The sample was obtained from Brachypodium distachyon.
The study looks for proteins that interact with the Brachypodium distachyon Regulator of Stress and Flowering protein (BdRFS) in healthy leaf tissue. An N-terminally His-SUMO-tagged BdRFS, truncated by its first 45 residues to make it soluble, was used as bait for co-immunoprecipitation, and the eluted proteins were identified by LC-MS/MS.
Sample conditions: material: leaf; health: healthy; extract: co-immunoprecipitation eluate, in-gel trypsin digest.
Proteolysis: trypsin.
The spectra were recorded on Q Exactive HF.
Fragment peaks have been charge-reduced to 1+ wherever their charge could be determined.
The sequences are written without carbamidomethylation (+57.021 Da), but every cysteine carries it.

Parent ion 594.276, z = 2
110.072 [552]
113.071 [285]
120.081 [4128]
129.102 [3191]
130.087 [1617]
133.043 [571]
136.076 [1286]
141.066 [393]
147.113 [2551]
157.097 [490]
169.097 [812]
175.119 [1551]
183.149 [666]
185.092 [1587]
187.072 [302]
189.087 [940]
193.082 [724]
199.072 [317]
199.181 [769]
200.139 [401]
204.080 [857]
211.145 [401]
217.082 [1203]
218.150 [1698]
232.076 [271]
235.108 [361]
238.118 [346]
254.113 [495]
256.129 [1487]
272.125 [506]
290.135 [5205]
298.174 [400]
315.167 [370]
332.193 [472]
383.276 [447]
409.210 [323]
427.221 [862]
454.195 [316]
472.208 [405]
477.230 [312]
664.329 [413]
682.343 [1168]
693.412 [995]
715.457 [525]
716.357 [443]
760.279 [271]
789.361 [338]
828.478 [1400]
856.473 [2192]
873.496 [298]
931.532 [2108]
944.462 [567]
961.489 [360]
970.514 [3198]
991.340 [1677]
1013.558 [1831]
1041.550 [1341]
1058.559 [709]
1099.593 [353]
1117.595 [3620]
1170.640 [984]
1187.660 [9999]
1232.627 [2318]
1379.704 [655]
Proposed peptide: SEPASPISEPSS
Probability correct: 0.85
Lower-ranked matches: none
Mods: none
Explained intensity: 15%
Backbone bonds with an ion: 5 of 11
Measured neutral mass: 1186.537 Da
What each peak is:
a2: 189.087
y2: 193.082
b2-H2O: 199.072
b2: 217.082
y3-H2O: 272.125
y3: 290.135
b5-H2O: 454.195
b5: 472.208
b7-H2O: 664.329
b7: 682.343
y7: 716.357